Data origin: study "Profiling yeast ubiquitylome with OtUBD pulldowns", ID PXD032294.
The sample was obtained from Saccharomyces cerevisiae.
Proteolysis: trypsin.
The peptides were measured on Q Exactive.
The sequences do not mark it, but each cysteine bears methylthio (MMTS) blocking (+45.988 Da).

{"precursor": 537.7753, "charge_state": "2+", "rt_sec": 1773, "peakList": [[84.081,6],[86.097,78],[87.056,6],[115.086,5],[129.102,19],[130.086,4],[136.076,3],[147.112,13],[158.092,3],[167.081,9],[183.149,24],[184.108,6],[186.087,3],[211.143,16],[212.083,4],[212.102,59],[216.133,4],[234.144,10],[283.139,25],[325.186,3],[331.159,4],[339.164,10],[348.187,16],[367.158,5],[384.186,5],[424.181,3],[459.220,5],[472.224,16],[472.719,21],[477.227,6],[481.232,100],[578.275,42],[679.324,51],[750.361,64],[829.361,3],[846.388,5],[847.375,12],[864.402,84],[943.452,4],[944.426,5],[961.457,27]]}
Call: IPNATTENSK
Estimated confidence: 99%
Mods: none | Formula: C44H75N13O18 | Theoretical neutral mass: 1073.5353 Da | Mass error: +0.7 ppm | Intensity explained: 95% | Bond coverage: 9 of 9 | Species: Saccharomyces cerevisiae | Observed mass: 1073.536 Da
Fragment ions: 147.112 -> y1; 234.144 -> y2; 348.187 -> y3; 477.227 -> y4; 578.275 -> y5; 679.324 -> y6; 750.361 -> y7; 864.402 -> y8; 961.457 -> y9; 481.232 -> y9^2; 211.143 -> b2; 325.186 -> b3; 129.102 -> y1-H2O; 130.086 -> y1-NH3; 216.133 -> y2-H2O; 331.159 -> y3-NH3; 459.220 -> y4-H2O; 846.388 -> y8-H2O; 847.375 -> y8-NH3; 943.452 -> y9-H2O; 944.426 -> y9-NH3; 472.224 -> y9-H2O^2; 472.719 -> y9-NH3^2; 183.149 -> a2; 158.092 -> internal NA-CO; 184.108 -> internal PN-CO; 186.087 -> internal NA; 212.102 -> internal PN; 283.139 -> internal PNA; 384.186 -> internal PNAT; 84.081 -> K-NH3 immonium; 86.097 -> L/I immonium; 87.056 -> N immonium